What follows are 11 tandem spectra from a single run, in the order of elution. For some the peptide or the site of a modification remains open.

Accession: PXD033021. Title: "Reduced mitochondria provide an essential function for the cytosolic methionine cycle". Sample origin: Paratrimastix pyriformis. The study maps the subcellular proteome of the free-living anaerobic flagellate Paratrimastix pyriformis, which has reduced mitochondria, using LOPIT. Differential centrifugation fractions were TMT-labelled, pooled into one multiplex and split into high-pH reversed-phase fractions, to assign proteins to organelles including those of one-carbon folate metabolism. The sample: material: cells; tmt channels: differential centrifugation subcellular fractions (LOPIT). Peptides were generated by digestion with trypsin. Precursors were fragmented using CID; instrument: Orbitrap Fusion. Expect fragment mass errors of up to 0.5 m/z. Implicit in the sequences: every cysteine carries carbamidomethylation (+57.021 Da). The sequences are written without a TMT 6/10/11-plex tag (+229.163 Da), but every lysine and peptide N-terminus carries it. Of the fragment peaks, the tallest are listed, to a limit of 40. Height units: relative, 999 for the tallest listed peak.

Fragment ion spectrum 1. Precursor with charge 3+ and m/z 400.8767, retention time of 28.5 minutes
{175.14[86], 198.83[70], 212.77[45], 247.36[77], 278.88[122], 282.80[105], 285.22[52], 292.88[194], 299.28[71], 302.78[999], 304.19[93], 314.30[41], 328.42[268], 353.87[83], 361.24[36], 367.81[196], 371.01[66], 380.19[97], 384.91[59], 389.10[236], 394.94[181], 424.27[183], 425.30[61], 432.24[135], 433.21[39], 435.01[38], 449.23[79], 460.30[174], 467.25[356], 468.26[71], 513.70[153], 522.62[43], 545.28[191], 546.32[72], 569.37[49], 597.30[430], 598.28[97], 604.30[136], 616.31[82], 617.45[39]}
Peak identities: y1 (175.14), b2²⁺ (212.77), b3²⁺ (292.88), y2 (304.19), b4²⁺ (328.42), b5²⁺ (384.91), y6²⁺ (389.10), p-H2O³⁺ (394.94), b2 (424.27), b2 M+1 (425.30), y3 (432.24), y3 M+1 (433.21), y4 (545.28), y4 M+1 (546.32), y5 (616.31), y5 M+1 (617.45)
First choice: GHCALQER with an M+1 precursor, 0.98
Matched intensity: 35% | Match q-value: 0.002 | Protein: GPI mannosyltransferase I (PAPYR_3436, A0ABQ8UMK2) | Location: 565-572 | Protein's organism: Paratrimastix pyriformis | Order taken from the database: G1-H2

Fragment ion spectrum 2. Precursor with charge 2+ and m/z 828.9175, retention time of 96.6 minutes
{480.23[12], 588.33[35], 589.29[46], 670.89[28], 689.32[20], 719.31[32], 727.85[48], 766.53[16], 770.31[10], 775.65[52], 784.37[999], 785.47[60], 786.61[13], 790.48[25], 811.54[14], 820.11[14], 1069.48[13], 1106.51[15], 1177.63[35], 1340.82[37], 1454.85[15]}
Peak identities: y4 (480.23), b4 (588.33), b5 (689.32), b6 (790.48), b9 (1106.51), b10 (1177.63), b12 (1454.85)
First choice: SGTITTSDNAYNIA, 0.90
Precursor mass error: -0.1 ppm | Matched intensity: 10% | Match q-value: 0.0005 | Order taken from the database: S1-I4, S7-N9, Y11-N12, I13-A14

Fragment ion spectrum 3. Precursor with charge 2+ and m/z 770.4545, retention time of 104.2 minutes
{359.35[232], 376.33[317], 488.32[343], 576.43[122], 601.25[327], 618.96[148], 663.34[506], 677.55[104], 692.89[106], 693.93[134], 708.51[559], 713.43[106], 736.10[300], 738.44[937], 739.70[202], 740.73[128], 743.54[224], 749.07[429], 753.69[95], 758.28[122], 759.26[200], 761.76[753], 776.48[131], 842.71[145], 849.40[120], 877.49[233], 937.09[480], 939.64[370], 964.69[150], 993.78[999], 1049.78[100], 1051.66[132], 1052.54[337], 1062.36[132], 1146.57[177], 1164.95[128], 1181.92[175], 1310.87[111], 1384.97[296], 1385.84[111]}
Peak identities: b1 (359.35), y1 (376.33), b2 (488.32), y3 (576.43), b3 (601.25), y4 (663.34), p-H2O²⁺ (761.76), y5 (776.48), b5 (877.49), y6 (939.64), b6 (964.69), b7 (1051.66), y7 (1052.54), b8-H2O (1146.57), y8 (1181.92)
First choice: Q(+0.98)EIYLSSIK, 0.99
Precursor mass error: -1.1 ppm | Matched intensity: 40% | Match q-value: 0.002 | Protein: Ribosome production factor 1 (PAPYR_6219, A0ABQ8UI52) | Location: 1314-1322 | Protein's organism: Paratrimastix pyriformis | Order taken from the database: none

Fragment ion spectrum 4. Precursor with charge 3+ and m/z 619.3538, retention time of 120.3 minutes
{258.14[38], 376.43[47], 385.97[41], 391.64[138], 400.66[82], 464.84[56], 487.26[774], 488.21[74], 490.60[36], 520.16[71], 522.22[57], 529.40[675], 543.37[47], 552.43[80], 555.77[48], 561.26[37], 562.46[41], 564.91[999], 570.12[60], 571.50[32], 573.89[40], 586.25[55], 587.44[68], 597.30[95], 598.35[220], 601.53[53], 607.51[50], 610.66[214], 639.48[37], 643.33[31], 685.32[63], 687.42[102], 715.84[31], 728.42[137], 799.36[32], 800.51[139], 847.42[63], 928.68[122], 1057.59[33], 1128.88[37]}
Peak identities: y8²⁺ or b6²⁺ (400.66), y5 (487.26), y5 M+1 (488.21), b8²⁺ (529.40), b9²⁺ (564.91), b4 (586.25), y6-H2O (597.30), y6-NH3 (598.35), b11²⁺ (685.32), b5 (687.42), y7 (728.42), y8 (799.36), b6 (800.51), b7 or y9 (928.68), b8 (1057.59)
First choice: TIAATLQEALQPGSAR, 0.90
Precursor mass error: +1.6 ppm | Matched intensity: 71% | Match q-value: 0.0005 | Protein: Uncharacterized protein (PAPYR_5618, A0ABQ8UMT8) | Location: 1891-1906 | Protein's organism: Paratrimastix pyriformis | Order taken from the database: T1-A4, Q7-E8, L10-Q11, P12-R16

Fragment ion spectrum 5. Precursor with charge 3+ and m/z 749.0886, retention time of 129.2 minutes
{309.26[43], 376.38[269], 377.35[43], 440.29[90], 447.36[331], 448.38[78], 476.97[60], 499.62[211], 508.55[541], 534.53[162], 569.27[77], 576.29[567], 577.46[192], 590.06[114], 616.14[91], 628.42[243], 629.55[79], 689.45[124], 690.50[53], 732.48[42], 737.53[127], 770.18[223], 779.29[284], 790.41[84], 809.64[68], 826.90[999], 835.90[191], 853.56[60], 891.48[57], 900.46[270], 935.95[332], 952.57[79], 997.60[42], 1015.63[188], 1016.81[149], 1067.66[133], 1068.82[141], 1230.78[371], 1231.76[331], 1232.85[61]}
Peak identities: y1 (376.38), y1 M+1 (377.35), b2-H2O (440.29), y2 (447.36), y2 M+1 (448.38), b7²⁺ (476.97), y7²⁺ (508.55), b8²⁺ (534.53), y3 (576.29), y3 M+1 (577.46), y8²⁺ (590.06), b9²⁺ (616.14), b4 (628.42), b4 M+1 (629.55), y4 (689.45), y4 M+1 (690.50), b12-H2O²⁺ (770.18), b12²⁺ (779.29), y5 (790.41), y12²⁺ (809.64), b13²⁺ (835.90), b6 (853.56), b14²⁺ (900.46), b15²⁺ (935.95), b7 (952.57), y7-H2O (997.60), y7 (1015.63), y7 M+1 (1016.81), b8 (1067.66), b9 (1230.78), b9 M+1 (1231.76)
First choice: LN(+0.98)GLPQVDYPQTLEAK, 0.90
Precursor mass error: +1.4 ppm | Matched intensity: 77% | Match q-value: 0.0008 | Protein: 4-alpha-glucanotransferase (PAPYR_1866, A0ABQ8UTR8) | Location: 426-441 | Protein's organism: Paratrimastix pyriformis | Order taken from the database: L1-L4, P5-Q6, P10-Q11

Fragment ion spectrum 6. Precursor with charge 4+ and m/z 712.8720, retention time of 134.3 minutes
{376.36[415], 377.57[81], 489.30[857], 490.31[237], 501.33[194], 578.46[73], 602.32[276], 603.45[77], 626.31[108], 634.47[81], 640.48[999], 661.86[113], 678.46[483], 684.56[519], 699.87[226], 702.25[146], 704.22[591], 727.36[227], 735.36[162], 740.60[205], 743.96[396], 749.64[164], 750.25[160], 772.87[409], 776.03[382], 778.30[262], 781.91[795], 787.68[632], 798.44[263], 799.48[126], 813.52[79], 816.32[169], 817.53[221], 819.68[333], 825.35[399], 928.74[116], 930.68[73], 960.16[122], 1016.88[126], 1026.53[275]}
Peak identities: y1 (376.36), y2 (489.30), y2 M+1 (490.31), b3 (501.33), y3 (602.32), y3 M+1 (603.45), b5 (727.36), b6 (798.44), y5 (817.53), y6 (930.68), b17²⁺ (960.16)
First choice: EAAPEAPVDATGLNEADINTLIK, carrying a calcium ion in place of two protons (+37.947 Da) at an undetermined site, 0.40

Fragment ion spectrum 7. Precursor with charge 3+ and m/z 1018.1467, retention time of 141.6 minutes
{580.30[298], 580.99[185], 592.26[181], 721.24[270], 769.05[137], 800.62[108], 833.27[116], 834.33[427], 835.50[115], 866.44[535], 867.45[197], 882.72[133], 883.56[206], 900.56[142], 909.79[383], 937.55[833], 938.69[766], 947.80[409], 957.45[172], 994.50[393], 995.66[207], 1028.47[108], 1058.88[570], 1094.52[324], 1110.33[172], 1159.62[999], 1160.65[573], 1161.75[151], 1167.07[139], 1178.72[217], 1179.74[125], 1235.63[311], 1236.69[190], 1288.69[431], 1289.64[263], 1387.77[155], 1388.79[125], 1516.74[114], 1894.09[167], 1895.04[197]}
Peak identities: y9²⁺ (580.30), y4 (592.26), y5 (721.24), b14²⁺ (769.05), b15²⁺ (833.27), y6 (834.33), y6 M+1 (835.50), b6 (866.44), b6 M+1 (867.45), b16²⁺ (882.72), y15-H2O²⁺ (900.56), y15²⁺ (909.79), b7 (937.55), b17²⁺ (947.80), b8 (994.50), b8 M+1 (995.66), y19²⁺ (1058.88), b20²⁺ (1110.33), y9 (1159.62), y9 M+1 (1160.65), b11 (1235.63), b11 M+1 (1236.69), y10 (1288.69), y10 M+1 (1289.64), y11 (1387.77), y11 M+1 (1388.79), y12 (1516.74), b17 (1894.09), b17 M+1 (1895.04)
First choice: GFDMSVAGPSGPGFEVEPEVLEECQR, 0.90
Precursor mass error: +0.8 ppm | Matched intensity: 78% | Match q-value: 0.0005 | Protein: ornithine carbamoyltransferase (PAPYR_1385, A0ABQ8UXT3) | Location: 173-198 | Protein's organism: Paratrimastix pyriformis | Order taken from the database: G1-V6, P9-G11, P12-F14, P18-V20, E23-R26

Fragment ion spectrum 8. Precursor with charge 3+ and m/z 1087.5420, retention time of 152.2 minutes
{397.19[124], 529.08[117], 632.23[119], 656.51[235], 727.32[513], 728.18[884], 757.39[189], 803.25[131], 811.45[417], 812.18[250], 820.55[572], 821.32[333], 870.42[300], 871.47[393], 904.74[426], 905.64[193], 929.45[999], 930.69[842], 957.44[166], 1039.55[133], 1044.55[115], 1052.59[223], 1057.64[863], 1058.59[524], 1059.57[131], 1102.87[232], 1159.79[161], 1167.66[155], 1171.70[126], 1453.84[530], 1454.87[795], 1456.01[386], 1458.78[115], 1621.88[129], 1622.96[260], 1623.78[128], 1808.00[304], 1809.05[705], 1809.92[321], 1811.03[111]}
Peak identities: y6 (632.23), b4 (656.51), y13²⁺ (727.32), b5 (757.39), b13²⁺ (811.45), y14²⁺ (820.55), b14²⁺ (904.74), y9 (929.45), y10-H2O (1039.55), b8 (1044.55), y10 (1057.64), y10 M+1 (1058.59), b17²⁺ (1102.87), y13 (1453.84), b12 (1458.78), b13 (1621.88), y14-NH3 (1622.96), y14-NH3 M+1 (1623.78), b14 (1808.00)
First choice: ETPVTLSSNN(+0.98)GQYWPWIQPAETAGDLR, 0.55; or ETPVTLSSN(+0.98)NGQYWPWIQPAETAGDLR, 0.25; or ETPVTLSSNNGQ(+0.98)YWPWIQPAETAGDLR, 0.10
Too few site-determining ions to place the modification firmly.
Protein: CRE-RME-8 protein (PAPYR_609, A0ABQ8UXX0) | Location: 298-324 | Protein's organism: Paratrimastix pyriformis

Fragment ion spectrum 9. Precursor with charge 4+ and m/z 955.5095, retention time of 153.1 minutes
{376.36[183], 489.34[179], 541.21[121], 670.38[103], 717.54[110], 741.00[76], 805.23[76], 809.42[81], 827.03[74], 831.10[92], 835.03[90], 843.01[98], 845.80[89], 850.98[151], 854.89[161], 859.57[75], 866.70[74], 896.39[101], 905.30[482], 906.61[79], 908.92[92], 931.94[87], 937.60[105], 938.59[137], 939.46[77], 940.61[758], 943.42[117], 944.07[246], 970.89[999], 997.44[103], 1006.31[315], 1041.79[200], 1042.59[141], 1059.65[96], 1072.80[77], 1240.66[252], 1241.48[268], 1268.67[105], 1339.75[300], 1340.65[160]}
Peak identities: y1 (376.36), y2 (489.34), b11²⁺ (670.38), y4 (717.54), b14²⁺ (805.23), y13²⁺ (850.98), b16²⁺ (905.30), b17²⁺ (940.61), b7 (943.42), y16²⁺ (970.89), y17²⁺ (1006.31), y18²⁺ (1041.79), y22²⁺ or a10 (1240.66), b10 (1268.67), b11 (1339.75)
First choice: ESAPVETPVEAPATEAAPAAPMNEVTALQEVLK, 0.90
Precursor mass error: +0.6 ppm | Matched intensity: 61% | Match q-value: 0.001 | Protein: 40S ribosomal protein S12 (PAPYR_5805, A0ABQ8UL29) | Location: 248-280 | Protein's organism: Paratrimastix pyriformis | Order taken from the database: E1-T7, P8-E10, P12-T14, P18-A20, P21-Q29, E30-V31

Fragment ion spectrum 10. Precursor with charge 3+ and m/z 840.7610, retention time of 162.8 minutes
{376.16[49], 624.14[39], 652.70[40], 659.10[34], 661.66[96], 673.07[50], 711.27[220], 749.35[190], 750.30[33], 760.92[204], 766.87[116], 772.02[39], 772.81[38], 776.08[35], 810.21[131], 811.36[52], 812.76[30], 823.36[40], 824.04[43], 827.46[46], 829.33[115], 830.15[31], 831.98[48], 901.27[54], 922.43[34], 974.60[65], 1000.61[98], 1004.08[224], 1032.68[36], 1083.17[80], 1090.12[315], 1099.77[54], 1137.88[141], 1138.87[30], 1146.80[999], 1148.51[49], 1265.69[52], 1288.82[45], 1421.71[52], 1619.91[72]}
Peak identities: b10²⁺ (661.66), b11²⁺ (711.27), b5 (749.35), b5 M+1 (750.30), b12²⁺ (760.92), b13²⁺ (810.21), y15-H2O²⁺ or b6-NH3 (829.33), b7 (974.60), y9 (1000.61), b16²⁺ (1004.08), b17²⁺ (1032.68), b18²⁺ (1090.12), y10 (1099.77), b19-H2O²⁺ or b8 (1137.88), b19²⁺ (1146.80), b9 (1265.69), b11 (1421.71), b13 (1619.91)
First choice: MTEGTPQYQGVVVCNLGDLPL, 0.90
Precursor mass error: +0.4 ppm | Matched intensity: 75% | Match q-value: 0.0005 | Protein: 60S ribosome subunit biogenesis protein NIP7 homolog (PAPYR_4302, A0ABQ8UL82) | Location: 121-141 | Protein's organism: Paratrimastix pyriformis | Order taken from the database: M1-T5, P6-Q7, Y8-Q9, C14-L16, P20-L21

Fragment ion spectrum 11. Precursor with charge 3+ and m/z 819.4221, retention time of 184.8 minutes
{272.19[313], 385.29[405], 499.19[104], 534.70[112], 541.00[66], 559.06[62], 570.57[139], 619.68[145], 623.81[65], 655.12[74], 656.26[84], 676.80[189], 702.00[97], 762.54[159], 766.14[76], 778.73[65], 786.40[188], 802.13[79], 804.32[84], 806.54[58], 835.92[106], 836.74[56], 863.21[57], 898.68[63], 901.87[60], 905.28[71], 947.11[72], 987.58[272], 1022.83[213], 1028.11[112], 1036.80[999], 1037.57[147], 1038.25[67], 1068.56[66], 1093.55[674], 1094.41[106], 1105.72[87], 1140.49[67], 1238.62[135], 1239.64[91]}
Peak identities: y2 (272.19), y3 (385.29), b8²⁺ (570.57), b10²⁺ (676.80), b12²⁺ (762.54), y15²⁺ (766.14), y7 (786.40), b13²⁺ (835.92), b17²⁺ (1036.80), b7 (1068.56), b18²⁺ (1093.55), b9 (1238.62), b9 M+1 (1239.64)
First choice: YQ(+0.98)QEFAAAVLDGFMNGVLPR, 0.40; or YQQ(+0.98)EFAAAVLDGFMNGVLPR, 0.40
Too few site-determining ions to place the modification firmly.